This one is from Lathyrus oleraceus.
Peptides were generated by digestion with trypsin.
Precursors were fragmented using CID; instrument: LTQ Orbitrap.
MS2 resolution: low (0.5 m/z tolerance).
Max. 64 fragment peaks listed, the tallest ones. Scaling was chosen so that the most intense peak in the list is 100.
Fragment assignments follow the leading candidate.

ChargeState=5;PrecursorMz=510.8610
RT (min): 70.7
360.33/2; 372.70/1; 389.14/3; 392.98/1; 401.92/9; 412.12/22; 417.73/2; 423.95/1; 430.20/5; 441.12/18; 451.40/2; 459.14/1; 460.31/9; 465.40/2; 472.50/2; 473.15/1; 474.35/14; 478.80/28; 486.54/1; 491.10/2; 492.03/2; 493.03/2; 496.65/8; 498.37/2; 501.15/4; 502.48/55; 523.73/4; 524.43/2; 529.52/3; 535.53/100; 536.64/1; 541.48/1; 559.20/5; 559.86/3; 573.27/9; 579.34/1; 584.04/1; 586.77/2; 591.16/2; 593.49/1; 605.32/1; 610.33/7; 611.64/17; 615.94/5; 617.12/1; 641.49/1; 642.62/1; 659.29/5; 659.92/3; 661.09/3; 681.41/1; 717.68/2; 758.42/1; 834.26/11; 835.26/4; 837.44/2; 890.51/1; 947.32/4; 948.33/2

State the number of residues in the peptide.
25 amino acid residues.

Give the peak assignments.
389.14 b4, 412.12 y12³⁺, 441.12 y13³⁺ or y8²⁺, 474.35 b9²⁺, 478.80 y14³⁺, 502.48 y15³⁺, 535.53 y16³⁺, 573.27 b6-H2O or y17³⁺, 611.64 y18³⁺, 615.94 b12²⁺, 659.29 b13²⁺, 717.68 y14²⁺, 834.26 b8, 947.32 b9, 948.33 b9 isotope

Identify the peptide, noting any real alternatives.
AM(ox)GLSDQDIVALSGGHTIGAAHKER (secure)

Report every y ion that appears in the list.
y12, y14, y15, y16 and y18.

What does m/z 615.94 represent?
That's b12²⁺ at m/z 615.94, in other words the first 12 residues (AMGLSDQDIVAL), charge 2+.

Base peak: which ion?
That peak, m/z 535.53, is y16³⁺: the last 16 residues (VALSGGHTIGAAHKER), charge 3+.

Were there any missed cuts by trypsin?
Yes: after K23 (1 in all).